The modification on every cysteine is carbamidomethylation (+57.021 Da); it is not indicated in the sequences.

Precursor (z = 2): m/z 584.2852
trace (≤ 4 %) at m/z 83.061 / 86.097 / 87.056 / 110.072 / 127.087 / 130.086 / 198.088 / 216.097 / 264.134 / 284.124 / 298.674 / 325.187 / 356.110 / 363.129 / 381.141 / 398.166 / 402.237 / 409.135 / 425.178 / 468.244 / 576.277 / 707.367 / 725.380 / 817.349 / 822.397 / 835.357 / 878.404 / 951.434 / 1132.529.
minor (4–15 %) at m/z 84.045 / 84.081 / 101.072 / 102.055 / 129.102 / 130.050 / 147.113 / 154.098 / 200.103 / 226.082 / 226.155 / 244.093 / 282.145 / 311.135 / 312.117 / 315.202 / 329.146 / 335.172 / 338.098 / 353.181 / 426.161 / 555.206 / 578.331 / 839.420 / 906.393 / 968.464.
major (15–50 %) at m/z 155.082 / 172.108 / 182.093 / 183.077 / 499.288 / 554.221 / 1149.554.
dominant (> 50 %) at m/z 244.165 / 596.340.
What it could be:
  QAENEPPSAPK (secure)
Modifications: none
Formula: C49H78N14O19
Mass error: -0.8 ppm
Protein: Secretogranin-2 (Scg2, Q03517)
Residues: 122-132
Taxon: Mus musculus
Observed mass: 1166.556 Da
Residues whose order the peaks leave open: Q1-A2
Identified fragments:
immonium E-H2O	84.045
immonium K-NH3	84.081
immonium N	87.056
a1	101.072
immonium E	102.055
y1-H2O	129.102
y1-NH3	130.086
y1	147.113
a2	172.108
b2-H2O	182.093
b2-NH3	183.077
b2	200.103
internal-EN-CO	216.097
internal-EN-H2O	226.082
y2-H2O	226.155
internal-EN	244.093
y2	244.165
internal-PPS-H2O	264.134
internal-PPS	282.145
y6²⁺	298.674
b3-H2O	311.135
b3-NH3	312.117
y3	315.202
b3	329.146
internal-PPSA	353.181
y4	402.237
b4-H2O	425.178
b4-NH3	426.161
y5	499.288
b5-H2O	554.221
b5-NH3	555.206
y6-H2O	578.331
y6	596.340
y7-H2O	707.367
y7	725.380
y8-NH3	822.397
b8-H2O	835.357
y8	839.420
b9-H2O	906.393
y9-NH3	951.434
y9	968.464

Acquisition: Origin (species): Mus musculus. Conditions of this sample: strain: NOD; material: pancreatic islets. The proteins underwent trypsin digestion. Run on timsTOF. Charge deconvolution was applied to those fragments whose charge was readable.